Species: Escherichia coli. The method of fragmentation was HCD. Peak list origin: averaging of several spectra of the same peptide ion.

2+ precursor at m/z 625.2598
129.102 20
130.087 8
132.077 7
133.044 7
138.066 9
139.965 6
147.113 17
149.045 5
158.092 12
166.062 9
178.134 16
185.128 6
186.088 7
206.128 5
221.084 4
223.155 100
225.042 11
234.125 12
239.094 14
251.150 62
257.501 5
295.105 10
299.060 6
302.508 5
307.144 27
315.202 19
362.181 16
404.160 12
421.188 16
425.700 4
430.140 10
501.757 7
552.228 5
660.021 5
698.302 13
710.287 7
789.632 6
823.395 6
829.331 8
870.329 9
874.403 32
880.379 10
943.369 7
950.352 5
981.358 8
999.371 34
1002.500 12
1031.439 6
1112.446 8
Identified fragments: [(129.10, "y1-H2O"), (130.09, "y1-NH3"), (133.04, "Imm-C(cam)"), (147.11, "y1"), (223.16, "a2"), (251.15, "b2"), (307.14, "y2"), (362.18, "b3-H2O"), (404.16, "y3-NH3"), (421.19, "y3"), (552.23, "y4"), (698.30, "b6"), (710.29, "y6"), (829.33, "b7"), (870.33, "y7"), (943.37, "b8"), (981.36, "y8-H2O"), (999.37, "y8"), (1112.45, "y9")]
Best hit: HIEC[+57.0215]SAMNC[+57.0215]K (confidence 99%)
Modified residues: carbamidomethylation on C4 and carbamidomethylation on C9
Calculated mass: 1248.5049 Da
Intensity explained: 59%
Source protein: Cysteine--tRNA ligase (cysS, P21888)
Residues: 206-215